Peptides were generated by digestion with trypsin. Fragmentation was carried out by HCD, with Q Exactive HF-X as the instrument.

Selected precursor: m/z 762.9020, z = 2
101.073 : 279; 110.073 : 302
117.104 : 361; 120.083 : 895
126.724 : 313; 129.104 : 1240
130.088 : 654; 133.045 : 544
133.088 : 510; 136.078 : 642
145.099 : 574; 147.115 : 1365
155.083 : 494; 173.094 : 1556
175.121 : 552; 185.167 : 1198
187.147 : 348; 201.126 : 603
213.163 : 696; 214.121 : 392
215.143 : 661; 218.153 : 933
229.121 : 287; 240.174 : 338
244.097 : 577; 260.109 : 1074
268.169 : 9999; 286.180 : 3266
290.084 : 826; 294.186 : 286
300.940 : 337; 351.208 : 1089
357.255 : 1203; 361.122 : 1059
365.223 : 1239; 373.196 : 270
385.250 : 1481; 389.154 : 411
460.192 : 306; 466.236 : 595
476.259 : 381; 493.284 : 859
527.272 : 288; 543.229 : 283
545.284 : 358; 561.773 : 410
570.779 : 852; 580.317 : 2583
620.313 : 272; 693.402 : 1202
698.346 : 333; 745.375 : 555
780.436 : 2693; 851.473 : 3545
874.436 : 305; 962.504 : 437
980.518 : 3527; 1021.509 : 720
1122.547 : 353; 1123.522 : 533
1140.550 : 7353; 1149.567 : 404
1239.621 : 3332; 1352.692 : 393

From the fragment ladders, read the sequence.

The precursor at m/z 762.9020 with charge 2+ has a neutral mass of 1523.789 Da.

y ladder as read from the C-terminus, with water plus a proton (19.018) as the base:
y1 147.115: +128.097 = K
y2 218.153: +71.038 = A
y3 365.223: +147.070 = F
y4 493.284: +128.061 = Q
y5 580.317: +87.033 = S
y6 693.402: +113.085 = L/I
y7 780.436: +87.034 = S
y8 851.473: +71.037 = A
y9 980.518: +129.045 = E
y10 1140.550: +160.032 = C(+57.02)
y11 1239.621: +99.071 = V
The last y ion falls 285.18 short of MH+, which corresponds to a stretch of undetermined residues

Here is the b series, read from the N-terminus and starting from a proton (1.007):
b2 173.094: +172.087 = a gap that may be A + T (this step gives no order)
b3 286.180: +113.086 = L/I
b4 385.250: +99.070 = V
b5 545.284: +160.034 = C(+57.02)

From these steps alone: [172.087 Da]LVC[Carbamidomethyl]EASLSQFAK. Any L could be I.

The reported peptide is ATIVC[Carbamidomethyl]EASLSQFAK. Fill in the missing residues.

172.087 Da is AT, whose residues add up to 172.085.
Total: 1523.765 Da calculated, 1523.789 Da from the precursor.

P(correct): 99%
Peaks accounted for:
101.073,imm Q
120.083,imm F
129.104,y1-H2O
130.088,y1-NH3
133.045,imm C(cam)
145.099,a2
147.115,y1
155.083,b2-H2O
173.094,b2
185.167,internal IV-CO
187.147,internal TI-CO
201.126,y2-NH3
213.163,internal IV
215.143,internal TI
218.153,y2
260.109,internal VC[Carbamidomethyl]
268.169,b3-H2O
286.180,b3
290.084,internal C[Carbamidomethyl]E
357.255,a4
361.122,internal C[Carbamidomethyl]EA
365.223,y3
373.196,internal IVC[Carbamidomethyl]
385.250,b4
389.154,internal VC[Carbamidomethyl]E
460.192,internal VC[Carbamidomethyl]EA
476.259,y4-NH3
493.284,y4
527.272,b5-H2O
545.284,b5
561.773,y10-H2O^2+
570.779,y10^2+
580.317,y5
620.313,y11^2+
693.402,y6
780.436,y7
851.473,y8
962.504,y9-H2O
980.518,y9
1122.547,y10-H2O
1123.522,y10-NH3
1140.550,y10
1239.621,y11